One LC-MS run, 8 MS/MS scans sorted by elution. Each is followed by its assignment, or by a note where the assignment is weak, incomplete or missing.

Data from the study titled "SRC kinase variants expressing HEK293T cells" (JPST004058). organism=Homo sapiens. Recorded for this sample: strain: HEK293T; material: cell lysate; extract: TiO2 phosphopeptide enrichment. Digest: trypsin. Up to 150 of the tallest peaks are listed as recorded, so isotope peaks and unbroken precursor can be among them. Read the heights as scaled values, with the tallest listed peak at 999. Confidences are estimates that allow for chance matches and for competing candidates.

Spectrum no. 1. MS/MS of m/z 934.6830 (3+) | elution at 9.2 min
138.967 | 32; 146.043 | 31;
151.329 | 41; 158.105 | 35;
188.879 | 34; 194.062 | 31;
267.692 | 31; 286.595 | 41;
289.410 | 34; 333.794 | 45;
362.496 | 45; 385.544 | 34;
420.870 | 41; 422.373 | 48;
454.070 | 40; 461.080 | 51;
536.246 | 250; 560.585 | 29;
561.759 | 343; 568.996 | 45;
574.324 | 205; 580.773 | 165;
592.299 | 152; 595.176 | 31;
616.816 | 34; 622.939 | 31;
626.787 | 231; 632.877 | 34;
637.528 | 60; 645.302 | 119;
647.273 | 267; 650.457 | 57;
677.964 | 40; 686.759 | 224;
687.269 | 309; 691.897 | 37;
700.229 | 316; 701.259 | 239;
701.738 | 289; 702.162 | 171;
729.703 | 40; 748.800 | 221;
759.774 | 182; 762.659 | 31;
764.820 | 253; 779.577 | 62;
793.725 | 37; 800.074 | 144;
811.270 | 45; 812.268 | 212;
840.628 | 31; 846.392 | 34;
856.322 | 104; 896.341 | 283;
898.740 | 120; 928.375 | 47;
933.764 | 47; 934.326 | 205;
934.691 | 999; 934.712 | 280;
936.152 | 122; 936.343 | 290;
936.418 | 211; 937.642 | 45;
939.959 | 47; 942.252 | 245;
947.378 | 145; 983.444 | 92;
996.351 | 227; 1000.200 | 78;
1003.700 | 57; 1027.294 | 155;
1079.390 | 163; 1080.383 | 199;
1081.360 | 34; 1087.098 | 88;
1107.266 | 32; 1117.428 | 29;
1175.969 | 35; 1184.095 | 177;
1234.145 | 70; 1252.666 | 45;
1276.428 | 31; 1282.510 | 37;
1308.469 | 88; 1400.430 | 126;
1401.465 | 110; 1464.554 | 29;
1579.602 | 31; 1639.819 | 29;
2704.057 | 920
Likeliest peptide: SSDVHSSGSSDAHM[+15.9949]DAS[+79.9663]GPSDSDMPSR - 0.15; SSDVHSSGSSDAHM[+15.9949]DASGPS[+79.9663]DSDMPSR - 0.10; SSDVHSSGSSDAHMDAS[+79.9663]GPSDSDM[+15.9949]PSR - 0.10; SSDVHSSGSSDAHM[+15.9949]DASGPSDS[+79.9663]DMPSR - 0.10
Measured neutral mass: 2801.027 Da
Peak assignments for the first candidate:
701.259  b14^2
936.343  y17^2
1117.428  b12

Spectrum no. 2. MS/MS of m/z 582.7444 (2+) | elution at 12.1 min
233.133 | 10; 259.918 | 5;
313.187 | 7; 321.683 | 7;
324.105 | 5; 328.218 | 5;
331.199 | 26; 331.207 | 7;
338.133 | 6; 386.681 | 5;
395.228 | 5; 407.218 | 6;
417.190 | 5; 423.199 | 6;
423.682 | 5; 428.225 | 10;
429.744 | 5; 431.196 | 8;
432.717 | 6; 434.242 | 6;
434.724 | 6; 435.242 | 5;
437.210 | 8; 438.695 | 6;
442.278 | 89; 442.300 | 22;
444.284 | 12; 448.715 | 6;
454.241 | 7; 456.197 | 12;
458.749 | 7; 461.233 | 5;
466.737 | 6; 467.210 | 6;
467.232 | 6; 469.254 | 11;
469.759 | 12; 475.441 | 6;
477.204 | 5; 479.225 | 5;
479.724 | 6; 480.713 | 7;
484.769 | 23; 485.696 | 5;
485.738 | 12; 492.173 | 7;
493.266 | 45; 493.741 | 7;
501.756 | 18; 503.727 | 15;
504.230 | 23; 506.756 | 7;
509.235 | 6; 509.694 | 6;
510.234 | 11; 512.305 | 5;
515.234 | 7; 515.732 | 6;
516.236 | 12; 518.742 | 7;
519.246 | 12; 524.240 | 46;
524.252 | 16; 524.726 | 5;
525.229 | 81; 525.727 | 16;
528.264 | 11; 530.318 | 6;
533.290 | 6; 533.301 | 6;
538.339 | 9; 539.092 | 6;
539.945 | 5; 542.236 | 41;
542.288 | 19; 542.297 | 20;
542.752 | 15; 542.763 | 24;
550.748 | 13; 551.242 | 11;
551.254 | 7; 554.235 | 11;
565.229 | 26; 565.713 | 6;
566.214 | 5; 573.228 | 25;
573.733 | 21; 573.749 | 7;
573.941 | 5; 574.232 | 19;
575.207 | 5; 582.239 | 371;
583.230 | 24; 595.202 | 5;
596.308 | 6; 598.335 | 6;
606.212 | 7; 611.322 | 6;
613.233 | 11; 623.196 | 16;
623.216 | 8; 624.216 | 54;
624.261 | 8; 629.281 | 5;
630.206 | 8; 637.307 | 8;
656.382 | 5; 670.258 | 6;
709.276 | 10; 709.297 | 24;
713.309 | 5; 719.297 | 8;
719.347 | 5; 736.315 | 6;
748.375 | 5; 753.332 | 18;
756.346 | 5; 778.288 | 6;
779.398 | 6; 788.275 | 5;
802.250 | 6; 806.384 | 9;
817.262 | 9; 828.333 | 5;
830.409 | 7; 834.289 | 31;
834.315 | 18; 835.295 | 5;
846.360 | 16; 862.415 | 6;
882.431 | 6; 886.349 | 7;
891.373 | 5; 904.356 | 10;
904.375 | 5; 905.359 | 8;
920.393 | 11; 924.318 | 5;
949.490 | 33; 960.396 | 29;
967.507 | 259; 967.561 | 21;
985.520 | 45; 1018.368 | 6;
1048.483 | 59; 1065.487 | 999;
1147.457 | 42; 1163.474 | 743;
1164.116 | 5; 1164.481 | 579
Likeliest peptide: GFNHS[+79.9663]PNPSK - 0.90
Modified residues: phosphorylation on S5
Precursor error: -1.6 ppm
Cleavages seen: 7 of 9
Measured neutral mass: 1163.474 Da
Peak assignments:
313.187  y3-H2O
331.199  y3
417.190  b8-H3PO4^2
423.682  y7^2
456.197  b4
509.694  b9^2
525.229  b5-H3PO4
542.297  y5
554.235  y9^2
573.749  prec-H2O^2
595.202  a5
611.322  y6-H3PO4
623.196  b5
709.297  y6
736.315  b7-H3PO4
748.375  y7-H3PO4
817.262  b7-NH3
828.333  y7-H2O
834.289  b7
835.295  b7 13C
846.360  y7
862.415  y8-H3PO4
920.393  b9-H3PO4
960.396  y8
1018.368  b9
1164.481  prec

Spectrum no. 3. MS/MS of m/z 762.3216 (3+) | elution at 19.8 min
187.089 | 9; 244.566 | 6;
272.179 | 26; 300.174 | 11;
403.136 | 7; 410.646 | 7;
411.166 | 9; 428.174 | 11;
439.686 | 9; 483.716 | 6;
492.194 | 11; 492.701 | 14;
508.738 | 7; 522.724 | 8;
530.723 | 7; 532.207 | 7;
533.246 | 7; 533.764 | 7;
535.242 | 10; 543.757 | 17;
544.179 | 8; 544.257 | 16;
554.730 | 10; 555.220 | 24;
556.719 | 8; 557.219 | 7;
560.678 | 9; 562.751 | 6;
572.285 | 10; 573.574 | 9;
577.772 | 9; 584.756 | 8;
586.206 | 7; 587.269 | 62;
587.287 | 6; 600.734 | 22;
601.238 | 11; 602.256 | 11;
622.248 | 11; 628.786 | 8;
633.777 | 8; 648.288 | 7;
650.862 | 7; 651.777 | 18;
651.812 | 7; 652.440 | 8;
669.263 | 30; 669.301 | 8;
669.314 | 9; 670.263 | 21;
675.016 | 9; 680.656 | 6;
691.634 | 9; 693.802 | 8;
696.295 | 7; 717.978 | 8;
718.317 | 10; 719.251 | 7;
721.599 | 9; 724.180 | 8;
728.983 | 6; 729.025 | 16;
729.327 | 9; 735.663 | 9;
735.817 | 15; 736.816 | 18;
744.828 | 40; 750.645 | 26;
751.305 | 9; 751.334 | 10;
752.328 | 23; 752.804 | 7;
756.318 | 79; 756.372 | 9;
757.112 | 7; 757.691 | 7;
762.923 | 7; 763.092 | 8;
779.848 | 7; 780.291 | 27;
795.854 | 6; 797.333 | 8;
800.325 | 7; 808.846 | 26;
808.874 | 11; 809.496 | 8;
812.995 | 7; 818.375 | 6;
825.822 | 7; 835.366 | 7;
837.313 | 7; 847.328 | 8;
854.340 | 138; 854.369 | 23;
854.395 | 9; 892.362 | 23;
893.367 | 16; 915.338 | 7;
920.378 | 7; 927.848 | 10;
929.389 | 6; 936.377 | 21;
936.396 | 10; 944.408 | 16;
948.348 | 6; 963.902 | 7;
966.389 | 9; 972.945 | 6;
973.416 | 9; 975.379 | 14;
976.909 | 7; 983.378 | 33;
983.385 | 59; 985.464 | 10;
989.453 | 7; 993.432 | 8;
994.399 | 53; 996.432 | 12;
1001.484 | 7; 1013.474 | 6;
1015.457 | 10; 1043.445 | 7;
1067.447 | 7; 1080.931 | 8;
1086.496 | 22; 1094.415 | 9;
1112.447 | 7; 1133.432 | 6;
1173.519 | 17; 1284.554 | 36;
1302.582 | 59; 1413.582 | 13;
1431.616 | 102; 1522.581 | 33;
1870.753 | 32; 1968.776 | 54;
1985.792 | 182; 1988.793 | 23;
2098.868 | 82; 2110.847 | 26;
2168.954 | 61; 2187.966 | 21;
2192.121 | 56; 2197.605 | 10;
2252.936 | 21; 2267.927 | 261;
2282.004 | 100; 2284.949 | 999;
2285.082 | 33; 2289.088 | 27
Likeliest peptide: WLNSGRGDEASEEGQNGSS[+79.9663]PK - 0.75; WLNSGRGDEASEEGQNGS[+79.9663]SPK - 0.20
Measured neutral mass: 2283.943 Da
Peak assignments for the first candidate:
272.179  a2
300.174  b2
411.166  y3
492.194  y9^2
535.242  b10-NH3^2
543.757  b10^2
544.257  b10^2 13C
555.220  y5
556.719  y10^2
557.219  y10^2 13C
587.269  b11^2
669.263  y6
670.263  y6 13C
735.817  b14-H2O^2
744.828  b14^2
756.318  prec-H2O^3
756.372  y8-H3PO4
780.291  y7-NH3
797.333  y7
800.325  b15-NH3^2
808.846  b15^2
837.313  y8-NH3
854.340  y8
927.848  y18-NH3^2
929.389  b18-NH3^2
936.377  y18^2
944.408  y19-H3PO4^2
983.385  y9
1015.457  b9
1086.496  b10
1094.415  y10-H2O
1112.447  y10
1173.519  b11
1284.554  b12-H2O
1302.582  b12
1413.582  b13-H2O
1431.616  b13
1968.776  y19-NH3
1985.792  y19
2098.868  y20
2284.949  prec

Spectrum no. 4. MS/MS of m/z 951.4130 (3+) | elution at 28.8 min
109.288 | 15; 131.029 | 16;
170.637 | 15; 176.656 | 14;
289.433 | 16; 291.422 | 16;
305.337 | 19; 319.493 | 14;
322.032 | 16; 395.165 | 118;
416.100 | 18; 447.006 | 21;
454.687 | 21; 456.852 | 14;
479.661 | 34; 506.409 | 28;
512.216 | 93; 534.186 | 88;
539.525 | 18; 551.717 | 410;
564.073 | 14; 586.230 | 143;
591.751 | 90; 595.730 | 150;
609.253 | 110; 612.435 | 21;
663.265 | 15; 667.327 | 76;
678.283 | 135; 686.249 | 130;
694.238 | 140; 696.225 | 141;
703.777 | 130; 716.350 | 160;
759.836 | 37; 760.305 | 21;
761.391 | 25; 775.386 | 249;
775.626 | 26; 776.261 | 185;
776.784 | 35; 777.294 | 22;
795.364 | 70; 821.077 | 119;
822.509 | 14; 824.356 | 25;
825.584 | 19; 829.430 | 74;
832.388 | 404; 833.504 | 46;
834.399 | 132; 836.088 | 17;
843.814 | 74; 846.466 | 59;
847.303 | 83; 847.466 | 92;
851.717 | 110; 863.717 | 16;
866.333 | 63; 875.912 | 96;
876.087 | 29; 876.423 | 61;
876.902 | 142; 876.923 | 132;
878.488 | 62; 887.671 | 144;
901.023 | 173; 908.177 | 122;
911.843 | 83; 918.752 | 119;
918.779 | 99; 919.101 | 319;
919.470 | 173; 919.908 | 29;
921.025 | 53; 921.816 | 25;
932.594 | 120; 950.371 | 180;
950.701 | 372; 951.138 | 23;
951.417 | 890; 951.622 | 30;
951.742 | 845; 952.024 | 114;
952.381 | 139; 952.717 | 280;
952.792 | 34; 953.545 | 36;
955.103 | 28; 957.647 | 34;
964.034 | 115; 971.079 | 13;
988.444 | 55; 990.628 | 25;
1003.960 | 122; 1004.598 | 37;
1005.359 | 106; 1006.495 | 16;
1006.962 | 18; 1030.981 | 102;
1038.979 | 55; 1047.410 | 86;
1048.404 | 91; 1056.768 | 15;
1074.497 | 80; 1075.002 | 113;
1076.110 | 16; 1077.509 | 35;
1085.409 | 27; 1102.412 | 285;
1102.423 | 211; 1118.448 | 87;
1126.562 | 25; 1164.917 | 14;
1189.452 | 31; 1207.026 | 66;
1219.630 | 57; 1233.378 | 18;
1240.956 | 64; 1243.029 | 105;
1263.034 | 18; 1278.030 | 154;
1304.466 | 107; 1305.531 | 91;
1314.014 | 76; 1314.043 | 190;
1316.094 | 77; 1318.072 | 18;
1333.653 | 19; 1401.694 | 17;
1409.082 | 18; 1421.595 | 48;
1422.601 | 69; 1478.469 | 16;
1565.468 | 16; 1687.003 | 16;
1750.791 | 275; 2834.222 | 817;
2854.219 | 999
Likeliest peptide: KVPYLASSPSTSDGGTDSPGTAS[+79.9663]PS[+79.9663]PTK - 0.75; KVPYLASSPSTSDGGTDSPGTAS[+79.9663]PSPT[+79.9663]K - 0.10
Measured neutral mass: 2851.217 Da
Peak assignments for the first candidate:
512.216  y4
551.717  y10^2
586.230  y11-H2O^2
609.253  y5
667.327  b13^2
678.283  y6-H3PO4
776.261  y6
829.430  b8-NH3
832.388  b17^2
846.466  b8
847.303  y7
875.912  b18^2
911.843  y18^2
918.752  prec-H3PO4^3
1005.359  y9
1038.979  b22^2
1047.410  y21^2
1085.409  y10-NH3
1102.423  y10
1189.452  y11
1304.466  y12
1333.653  b13
1421.595  y15-H3PO4
1422.601  y15-H3PO4 13C
1750.791  b18

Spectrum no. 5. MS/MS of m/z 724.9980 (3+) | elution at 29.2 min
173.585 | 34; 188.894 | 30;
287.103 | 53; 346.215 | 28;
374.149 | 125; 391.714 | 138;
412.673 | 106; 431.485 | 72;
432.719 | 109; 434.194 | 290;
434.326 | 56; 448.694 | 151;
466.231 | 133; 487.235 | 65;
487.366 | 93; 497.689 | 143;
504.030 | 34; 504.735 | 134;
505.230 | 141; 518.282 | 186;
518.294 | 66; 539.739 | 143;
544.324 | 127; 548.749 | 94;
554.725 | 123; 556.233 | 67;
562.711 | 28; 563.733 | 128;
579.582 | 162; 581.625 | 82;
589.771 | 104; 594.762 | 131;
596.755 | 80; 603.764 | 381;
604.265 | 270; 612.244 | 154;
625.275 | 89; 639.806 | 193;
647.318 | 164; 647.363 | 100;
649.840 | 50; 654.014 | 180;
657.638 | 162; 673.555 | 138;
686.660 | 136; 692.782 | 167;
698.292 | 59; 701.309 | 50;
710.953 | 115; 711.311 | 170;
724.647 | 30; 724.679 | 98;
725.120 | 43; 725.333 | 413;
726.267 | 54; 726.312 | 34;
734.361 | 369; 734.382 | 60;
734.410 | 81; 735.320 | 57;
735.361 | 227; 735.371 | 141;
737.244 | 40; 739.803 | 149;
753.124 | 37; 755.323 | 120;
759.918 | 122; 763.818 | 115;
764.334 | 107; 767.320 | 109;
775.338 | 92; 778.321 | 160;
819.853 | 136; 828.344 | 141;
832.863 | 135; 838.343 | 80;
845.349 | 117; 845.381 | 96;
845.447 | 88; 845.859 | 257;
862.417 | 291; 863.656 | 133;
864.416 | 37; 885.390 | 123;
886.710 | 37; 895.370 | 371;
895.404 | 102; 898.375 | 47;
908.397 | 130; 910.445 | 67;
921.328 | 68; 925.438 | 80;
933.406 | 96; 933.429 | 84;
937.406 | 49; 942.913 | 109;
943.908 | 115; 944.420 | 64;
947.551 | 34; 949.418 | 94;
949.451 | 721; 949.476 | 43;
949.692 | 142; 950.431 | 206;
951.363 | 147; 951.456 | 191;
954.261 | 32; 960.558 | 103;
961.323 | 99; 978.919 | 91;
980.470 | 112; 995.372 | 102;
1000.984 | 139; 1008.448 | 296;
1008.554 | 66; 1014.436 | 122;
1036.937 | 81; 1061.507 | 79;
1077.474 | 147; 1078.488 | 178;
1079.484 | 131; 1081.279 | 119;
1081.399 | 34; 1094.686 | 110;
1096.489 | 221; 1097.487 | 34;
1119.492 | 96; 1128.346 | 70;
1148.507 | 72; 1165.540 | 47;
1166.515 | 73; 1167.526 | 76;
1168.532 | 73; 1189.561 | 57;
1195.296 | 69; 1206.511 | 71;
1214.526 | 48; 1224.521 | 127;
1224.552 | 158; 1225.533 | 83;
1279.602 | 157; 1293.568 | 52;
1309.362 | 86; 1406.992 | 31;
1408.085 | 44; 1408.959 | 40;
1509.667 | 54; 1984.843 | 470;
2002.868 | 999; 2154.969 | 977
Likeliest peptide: AVTSGHY[+79.9663]VLSESQSELEEK - 0.99
Modified residues: phosphorylation on Y7
Precursor error: +4.5 ppm
Cleavages seen: 10 of 18
Measured neutral mass: 2171.972 Da
Peak assignments:
466.231  y8-H2O^2
504.735  b9^2
518.282  y4
539.739  y9^2
603.764  b11-H2O^2
604.265  b11-H2O^2 13C
639.806  y11^2
647.318  y5
711.311  b13-H2O^2
734.361  y6
755.323  b14-NH3^2
763.818  b14^2
819.853  b15-NH3^2
828.344  b15^2
845.381  y7-NH3
862.417  y7
895.370  b8
942.913  y16-NH3^2
949.418  b17^2
949.451  y8
1008.448  b9
1077.474  b10-H2O
1078.488  y9
1079.484  y9 13C
1148.507  y10-NH3
1165.540  y10
1206.511  b11-H2O
1224.521  b11
1225.533  b11 13C
1293.568  b12-H2O
1984.843  y17-H2O
2002.868  y17

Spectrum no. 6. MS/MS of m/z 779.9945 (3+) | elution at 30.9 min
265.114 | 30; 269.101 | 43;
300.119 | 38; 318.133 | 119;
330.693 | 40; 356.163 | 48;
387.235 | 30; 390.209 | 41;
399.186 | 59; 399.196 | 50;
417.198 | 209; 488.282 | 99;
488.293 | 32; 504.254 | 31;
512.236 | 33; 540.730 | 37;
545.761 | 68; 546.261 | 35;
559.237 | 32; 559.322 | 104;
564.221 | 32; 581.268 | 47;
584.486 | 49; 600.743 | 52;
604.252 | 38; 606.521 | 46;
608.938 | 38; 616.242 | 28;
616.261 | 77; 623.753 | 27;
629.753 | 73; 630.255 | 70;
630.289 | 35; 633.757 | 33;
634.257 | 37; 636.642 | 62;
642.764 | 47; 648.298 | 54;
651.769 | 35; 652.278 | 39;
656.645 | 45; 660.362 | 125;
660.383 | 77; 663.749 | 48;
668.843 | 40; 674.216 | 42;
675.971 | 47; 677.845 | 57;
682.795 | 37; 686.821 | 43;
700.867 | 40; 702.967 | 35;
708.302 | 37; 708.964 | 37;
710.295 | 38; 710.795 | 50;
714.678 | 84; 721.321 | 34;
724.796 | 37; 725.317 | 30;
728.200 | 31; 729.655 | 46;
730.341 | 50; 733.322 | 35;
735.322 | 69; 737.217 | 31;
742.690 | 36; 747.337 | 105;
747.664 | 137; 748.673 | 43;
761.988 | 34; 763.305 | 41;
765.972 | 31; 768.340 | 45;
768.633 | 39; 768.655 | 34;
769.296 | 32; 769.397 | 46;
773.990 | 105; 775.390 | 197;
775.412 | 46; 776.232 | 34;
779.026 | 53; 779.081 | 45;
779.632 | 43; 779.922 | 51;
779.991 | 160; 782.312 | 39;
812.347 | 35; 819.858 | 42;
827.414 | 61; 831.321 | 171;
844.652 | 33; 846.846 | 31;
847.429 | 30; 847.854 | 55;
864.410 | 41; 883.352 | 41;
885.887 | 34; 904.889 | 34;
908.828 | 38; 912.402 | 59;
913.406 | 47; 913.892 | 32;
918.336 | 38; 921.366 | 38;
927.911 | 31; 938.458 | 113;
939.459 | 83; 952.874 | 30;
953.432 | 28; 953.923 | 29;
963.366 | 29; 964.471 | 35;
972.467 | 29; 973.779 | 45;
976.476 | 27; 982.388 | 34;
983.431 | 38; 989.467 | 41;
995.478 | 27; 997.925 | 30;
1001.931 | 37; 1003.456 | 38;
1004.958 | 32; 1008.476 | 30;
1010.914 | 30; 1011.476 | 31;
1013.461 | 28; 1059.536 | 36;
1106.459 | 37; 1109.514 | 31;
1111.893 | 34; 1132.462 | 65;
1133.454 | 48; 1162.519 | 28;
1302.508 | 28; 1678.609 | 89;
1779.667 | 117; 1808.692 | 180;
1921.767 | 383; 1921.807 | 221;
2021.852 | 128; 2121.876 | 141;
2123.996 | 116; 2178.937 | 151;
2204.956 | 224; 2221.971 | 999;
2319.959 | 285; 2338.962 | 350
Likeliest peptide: DTTVISHS[+79.9663]PNTS[+79.9663]YDTALEAR - 0.70; DTTVISHS[+79.9663]PNT[+79.9663]SYDTALEAR - 0.20
Measured neutral mass: 2336.962 Da
Peak assignments for the first candidate:
300.119  b3-H2O
318.133  b3
330.693  y6^2
399.186  b4-H2O
417.198  b4
488.282  y4
559.322  y5
651.769  b12-H3PO4^2
660.362  y6
747.337  prec-H3PO4^3
773.990  prec-H2O^3
775.390  y7
779.991  prec^3
812.347  y14-H3PO4^2
912.402  y16-H3PO4^2
921.366  b8
938.458  y8
939.459  y8 13C
952.874  y16-NH3^2
982.388  b17^2
997.925  b18-H3PO4^2
1001.931  y17-H2O^2
1010.914  y17^2
1132.462  b10
1678.609  b14
1779.667  b15
1808.692  y15
1921.767  y16
2121.876  y18
2204.956  y19-H2O

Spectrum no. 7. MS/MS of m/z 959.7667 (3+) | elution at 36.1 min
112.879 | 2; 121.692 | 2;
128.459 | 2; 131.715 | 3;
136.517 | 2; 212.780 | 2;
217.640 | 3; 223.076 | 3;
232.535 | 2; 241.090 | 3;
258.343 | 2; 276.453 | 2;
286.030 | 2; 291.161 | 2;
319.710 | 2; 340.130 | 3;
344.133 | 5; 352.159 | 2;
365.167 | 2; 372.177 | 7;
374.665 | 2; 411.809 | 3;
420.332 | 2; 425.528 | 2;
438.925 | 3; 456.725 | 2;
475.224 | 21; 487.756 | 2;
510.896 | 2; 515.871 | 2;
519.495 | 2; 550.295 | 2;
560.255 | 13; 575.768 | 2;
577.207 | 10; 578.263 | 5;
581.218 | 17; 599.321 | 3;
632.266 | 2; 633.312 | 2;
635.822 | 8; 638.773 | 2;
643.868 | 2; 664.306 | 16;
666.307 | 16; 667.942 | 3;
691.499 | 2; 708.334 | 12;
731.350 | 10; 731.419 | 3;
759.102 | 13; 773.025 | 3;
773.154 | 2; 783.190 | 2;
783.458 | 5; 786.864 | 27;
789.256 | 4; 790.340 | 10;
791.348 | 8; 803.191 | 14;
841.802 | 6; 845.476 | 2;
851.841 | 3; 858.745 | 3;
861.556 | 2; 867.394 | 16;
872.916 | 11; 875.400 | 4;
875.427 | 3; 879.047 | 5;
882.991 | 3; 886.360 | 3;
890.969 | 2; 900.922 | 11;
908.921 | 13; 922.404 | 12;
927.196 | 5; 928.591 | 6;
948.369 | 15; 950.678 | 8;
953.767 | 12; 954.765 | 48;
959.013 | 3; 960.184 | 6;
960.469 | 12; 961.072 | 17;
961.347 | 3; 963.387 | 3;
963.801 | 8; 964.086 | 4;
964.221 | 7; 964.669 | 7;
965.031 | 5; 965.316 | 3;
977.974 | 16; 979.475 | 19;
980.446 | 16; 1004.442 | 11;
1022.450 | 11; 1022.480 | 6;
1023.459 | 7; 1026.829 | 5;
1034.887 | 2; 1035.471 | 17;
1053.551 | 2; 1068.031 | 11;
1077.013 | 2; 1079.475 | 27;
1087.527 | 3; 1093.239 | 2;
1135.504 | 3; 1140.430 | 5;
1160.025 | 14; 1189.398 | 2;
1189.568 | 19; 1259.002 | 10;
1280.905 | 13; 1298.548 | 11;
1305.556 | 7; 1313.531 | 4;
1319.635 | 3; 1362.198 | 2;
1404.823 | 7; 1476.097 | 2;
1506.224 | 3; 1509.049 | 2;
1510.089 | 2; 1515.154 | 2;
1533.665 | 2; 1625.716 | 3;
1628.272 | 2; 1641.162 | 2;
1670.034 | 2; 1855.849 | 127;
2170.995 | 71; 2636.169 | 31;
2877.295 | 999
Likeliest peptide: LEEMGFTDVGPENKPVSVQETY[+79.9663]EAK - 0.90
Modified residues: phosphorylation on Y22
Precursor error: -1.5 ppm
Cleavages seen: 8 of 24
Measured neutral mass: 2876.278 Da
Peak assignments:
372.177  b3
786.864  y13^2
790.340  b7-H2O
791.348  b7-H2O 13C
948.369  y7
953.767  prec-H2O^3
977.974  y17^2
1004.442  b9-H2O
1022.450  b9
1023.459  b9 13C
1035.471  y18^2
1079.475  b10
1305.556  b12
1855.849  y16
2170.995  y19
2877.295  prec

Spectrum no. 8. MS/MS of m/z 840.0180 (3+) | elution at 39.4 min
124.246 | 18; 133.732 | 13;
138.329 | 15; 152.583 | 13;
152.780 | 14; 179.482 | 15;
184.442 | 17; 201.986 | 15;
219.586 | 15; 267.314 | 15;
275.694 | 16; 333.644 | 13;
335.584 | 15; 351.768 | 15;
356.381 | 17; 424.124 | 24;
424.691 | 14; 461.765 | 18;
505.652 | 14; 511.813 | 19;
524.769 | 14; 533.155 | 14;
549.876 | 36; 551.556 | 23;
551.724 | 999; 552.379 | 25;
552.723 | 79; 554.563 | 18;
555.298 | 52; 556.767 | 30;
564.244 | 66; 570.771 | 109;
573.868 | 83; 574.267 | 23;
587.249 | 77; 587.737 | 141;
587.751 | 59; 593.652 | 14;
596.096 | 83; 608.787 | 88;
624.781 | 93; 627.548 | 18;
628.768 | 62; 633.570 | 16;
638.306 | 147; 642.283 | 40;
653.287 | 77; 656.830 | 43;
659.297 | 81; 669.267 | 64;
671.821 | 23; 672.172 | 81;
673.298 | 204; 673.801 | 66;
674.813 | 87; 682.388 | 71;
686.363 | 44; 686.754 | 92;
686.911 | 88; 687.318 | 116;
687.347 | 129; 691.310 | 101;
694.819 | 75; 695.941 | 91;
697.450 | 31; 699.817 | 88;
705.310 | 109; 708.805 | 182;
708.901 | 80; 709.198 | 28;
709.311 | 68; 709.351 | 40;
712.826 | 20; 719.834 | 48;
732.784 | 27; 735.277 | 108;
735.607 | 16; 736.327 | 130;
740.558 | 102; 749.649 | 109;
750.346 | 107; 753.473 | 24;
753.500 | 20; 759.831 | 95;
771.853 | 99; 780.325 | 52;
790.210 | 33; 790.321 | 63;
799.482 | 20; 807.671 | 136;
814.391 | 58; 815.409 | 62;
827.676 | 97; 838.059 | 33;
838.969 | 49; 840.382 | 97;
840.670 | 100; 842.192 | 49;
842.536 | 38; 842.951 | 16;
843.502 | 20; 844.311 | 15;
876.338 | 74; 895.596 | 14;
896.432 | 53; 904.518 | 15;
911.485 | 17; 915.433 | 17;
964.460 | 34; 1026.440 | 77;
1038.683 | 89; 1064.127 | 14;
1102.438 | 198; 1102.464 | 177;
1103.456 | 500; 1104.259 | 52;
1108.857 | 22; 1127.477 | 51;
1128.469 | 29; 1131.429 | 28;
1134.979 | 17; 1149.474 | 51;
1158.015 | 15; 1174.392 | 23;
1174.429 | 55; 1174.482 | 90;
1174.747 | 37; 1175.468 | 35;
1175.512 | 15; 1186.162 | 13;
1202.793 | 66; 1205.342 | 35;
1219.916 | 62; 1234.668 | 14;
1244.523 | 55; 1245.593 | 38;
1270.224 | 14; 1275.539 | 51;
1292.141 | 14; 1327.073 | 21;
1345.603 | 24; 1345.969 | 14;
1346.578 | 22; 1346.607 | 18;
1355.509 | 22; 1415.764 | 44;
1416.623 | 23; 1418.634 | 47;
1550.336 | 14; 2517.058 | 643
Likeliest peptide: ATRDELPY[+79.9663]TFAAPESY[+79.9663]EELR - 0.55; ATRDELPY[+79.9663]TFAAPES[+79.9663]YEELR - 0.35
Measured neutral mass: 2517.032 Da
Peak assignments for the first candidate:
551.724  y8^2
564.244  b9^2
587.249  y9^2
587.751  y9^2 13C
628.768  b10-H2O^2
673.298  b11^2
673.801  b11^2 13C
699.817  b12-H2O^2
708.805  b12^2
709.311  b12^2 13C
876.338  y6
1026.440  b8
1102.438  y8
1127.477  b9
1244.523  y10
1345.603  b11
1346.607  b11 13C
1416.623  b12